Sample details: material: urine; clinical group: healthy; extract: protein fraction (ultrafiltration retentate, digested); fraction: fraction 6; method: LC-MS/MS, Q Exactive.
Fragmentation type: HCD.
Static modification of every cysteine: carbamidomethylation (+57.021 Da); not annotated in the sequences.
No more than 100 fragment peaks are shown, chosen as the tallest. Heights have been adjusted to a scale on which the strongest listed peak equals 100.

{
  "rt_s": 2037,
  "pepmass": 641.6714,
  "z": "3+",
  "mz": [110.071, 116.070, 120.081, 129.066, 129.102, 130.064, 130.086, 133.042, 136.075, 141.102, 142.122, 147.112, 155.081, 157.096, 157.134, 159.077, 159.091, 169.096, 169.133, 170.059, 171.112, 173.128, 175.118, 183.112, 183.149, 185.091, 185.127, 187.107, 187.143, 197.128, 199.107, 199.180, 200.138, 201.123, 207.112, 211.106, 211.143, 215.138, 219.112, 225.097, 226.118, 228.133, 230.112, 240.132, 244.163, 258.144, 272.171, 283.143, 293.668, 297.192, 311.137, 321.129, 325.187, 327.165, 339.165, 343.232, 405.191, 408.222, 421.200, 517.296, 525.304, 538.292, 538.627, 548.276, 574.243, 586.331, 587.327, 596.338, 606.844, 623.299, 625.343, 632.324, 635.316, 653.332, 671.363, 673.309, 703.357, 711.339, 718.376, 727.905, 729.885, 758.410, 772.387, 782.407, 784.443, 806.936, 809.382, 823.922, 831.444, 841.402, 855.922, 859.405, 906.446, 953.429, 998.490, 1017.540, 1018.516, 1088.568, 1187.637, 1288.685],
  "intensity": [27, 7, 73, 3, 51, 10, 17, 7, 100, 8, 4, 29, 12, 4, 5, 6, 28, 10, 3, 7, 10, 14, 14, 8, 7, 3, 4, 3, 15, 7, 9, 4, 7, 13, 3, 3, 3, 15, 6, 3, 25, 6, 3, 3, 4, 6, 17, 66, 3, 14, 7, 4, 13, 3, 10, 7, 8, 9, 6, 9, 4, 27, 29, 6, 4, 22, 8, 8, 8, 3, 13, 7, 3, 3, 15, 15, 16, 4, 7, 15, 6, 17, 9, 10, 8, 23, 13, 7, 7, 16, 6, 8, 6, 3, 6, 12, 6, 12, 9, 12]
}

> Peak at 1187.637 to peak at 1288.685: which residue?
Gap: 101.048 | Match: threonine (T) | Residue mass: 101.048

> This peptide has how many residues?
Residue count: 18.

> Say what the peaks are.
{"y1 +K": 147.11, "y3 +PV": 343.23, "y5 +SS": 517.30, "y6 +D": 632.32, "y7 +A": 703.36, "y9 +WK": 1017.54, "y10 +A": 1088.57, "y11 +V": 1187.64, "y12 +T": 1288.69, "y15++ +GAV": 758.41, "y16++ +P": 806.94, "y16+++": 538.29, "b2 +FY": 311.14, "b6": 635.32, "y1-H2O": 129.10, "y1-NH3": 130.09, "a2": 283.14, "internal-PGA": 226.12, "internal-GAV": 228.13, "internal-PGAV": 325.19, "internal-PGAVTV": 525.30, "Imm-F": 120.08, "Imm-Y": 136.08, "Imm-W": 159.09, "y16+++ 13C": 538.63}

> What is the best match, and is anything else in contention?
FYPGAVTVAWKADSSPVK - secure, 99%